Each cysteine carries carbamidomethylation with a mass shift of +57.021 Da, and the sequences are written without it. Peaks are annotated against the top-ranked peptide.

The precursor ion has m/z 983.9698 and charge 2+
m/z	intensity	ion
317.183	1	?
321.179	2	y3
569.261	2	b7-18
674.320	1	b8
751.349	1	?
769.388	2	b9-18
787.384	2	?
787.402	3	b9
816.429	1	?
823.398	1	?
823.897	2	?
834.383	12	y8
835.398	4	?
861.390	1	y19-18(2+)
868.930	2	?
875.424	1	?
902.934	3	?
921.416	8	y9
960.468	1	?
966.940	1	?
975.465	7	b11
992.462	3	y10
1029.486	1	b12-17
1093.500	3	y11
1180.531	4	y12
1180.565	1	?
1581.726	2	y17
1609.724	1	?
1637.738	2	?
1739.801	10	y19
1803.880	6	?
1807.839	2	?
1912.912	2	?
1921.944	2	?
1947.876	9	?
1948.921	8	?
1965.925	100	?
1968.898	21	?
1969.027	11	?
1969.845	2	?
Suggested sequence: NITGGSGSLSTASPTDAESSK (0.90)
Modified residues: none
Formula: C78H131N23O36
From protein: Serine endopeptidase (D1632_07805, A0A3M7LDB4)
Organism: Chryseobacterium nematophagum
Neutral mass: 1965.925 Da
Order not shown by the fragments: N1-I2, T3-G4, G5-S8, P14-E18, S19-K21

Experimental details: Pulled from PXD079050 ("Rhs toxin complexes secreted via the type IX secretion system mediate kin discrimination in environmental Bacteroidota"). The analysed material came from Chryseobacterium nematophagum. Sample conditions: material: culture supernatant (secreted proteins); time: overnight culture; extract: TCA precipitation. The proteins underwent trypsin digestion. Instrument = timsTOF HT.